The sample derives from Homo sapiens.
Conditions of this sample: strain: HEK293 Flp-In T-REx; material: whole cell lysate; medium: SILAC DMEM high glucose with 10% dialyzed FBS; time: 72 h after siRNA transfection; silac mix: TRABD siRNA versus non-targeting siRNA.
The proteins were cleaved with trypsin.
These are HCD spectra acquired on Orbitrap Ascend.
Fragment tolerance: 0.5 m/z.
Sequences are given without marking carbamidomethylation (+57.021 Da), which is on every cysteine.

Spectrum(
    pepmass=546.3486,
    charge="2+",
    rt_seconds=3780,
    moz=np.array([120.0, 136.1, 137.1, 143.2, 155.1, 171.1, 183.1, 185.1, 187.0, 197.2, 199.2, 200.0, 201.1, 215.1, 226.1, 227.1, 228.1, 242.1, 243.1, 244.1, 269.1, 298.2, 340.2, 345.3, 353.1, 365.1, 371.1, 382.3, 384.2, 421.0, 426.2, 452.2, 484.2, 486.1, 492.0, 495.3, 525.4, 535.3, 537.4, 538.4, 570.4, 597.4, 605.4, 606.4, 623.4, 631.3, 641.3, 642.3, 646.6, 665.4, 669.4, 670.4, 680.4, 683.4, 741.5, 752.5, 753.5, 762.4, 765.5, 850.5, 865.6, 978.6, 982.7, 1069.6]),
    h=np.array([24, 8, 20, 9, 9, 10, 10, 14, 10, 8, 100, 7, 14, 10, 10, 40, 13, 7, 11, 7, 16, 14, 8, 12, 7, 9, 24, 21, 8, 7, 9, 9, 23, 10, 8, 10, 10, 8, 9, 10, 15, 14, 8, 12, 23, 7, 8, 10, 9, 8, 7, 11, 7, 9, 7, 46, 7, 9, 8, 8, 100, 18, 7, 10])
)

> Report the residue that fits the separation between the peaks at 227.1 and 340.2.
Here the gap is 113.1, a match for leucine or isoleucine (L/I) with its residue mass of 113.1.

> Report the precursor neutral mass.
From (m/z − 1.00728) × 2 we get 1090.683 Da.

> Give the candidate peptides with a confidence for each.
- LLLEQILNK[Label:13C(6)15N(2)], very strong

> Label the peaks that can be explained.
199.2	a2
865.6	y7
752.5	y6
227.1	b2
623.4	y5
382.3	y3
137.1	y1-H2O
978.6	y8
269.1	y2
597.4	b5
606.4	y5-NH3
495.3	y4
537.4	precursor-H2O^2+
155.1	y1
605.4	y5-H2O
340.2	b3
753.5	y6 13C

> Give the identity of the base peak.
The m/z 199.2 peak is a2, meaning the first 2 residues (LL), charge 1+, minus CO.

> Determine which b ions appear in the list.
b2, b3 and b5.

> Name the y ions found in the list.
y1, y2, y3, y4, y5, y6, y7 and y8.

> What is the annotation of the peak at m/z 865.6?
m/z 865.6: y7, the last 7 residues (LEQILNK), charge 1+.